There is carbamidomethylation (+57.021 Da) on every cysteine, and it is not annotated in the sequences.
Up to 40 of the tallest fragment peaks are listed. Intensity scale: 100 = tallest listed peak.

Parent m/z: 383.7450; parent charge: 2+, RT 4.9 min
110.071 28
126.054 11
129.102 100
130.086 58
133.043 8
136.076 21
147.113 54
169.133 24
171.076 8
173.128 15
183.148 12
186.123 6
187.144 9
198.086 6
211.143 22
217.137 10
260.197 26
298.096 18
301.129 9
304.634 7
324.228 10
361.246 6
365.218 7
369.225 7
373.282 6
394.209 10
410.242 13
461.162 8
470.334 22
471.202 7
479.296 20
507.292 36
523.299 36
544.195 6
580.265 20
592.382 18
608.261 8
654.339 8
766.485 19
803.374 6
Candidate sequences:
  (pyro)-QGKPLLK (confident, 98%)
PTMs: cyclisation to pyroglutamate on the N-terminus | Monoisotopic mass: 765.4749 Da | Error: +0.7 ppm | Bonds covered: 4 of 6
Peaks accounted for:
* 129.10 = y1-H2O
* 130.09 = y1-NH3
* 147.11 = y1
* 507.29 = b5
* 260.20 = y2
* 470.33 = y4
* 479.30 = a5
* 766.49 = p
* 324.23 = int. PLL
* 394.21 = b4
* 373.28 = y3

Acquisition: Deep-scale proteomes of cell line models used in SARS-CoV-2 research (Calu-3, Caco-2, ACE2-transfected A549, Vero E6) and proteome changes upon viral infection of Vero E6 cells, reanalysed here. Digested with trypsin. Instrument of acquisition: Orbitrap Fusion Lumos.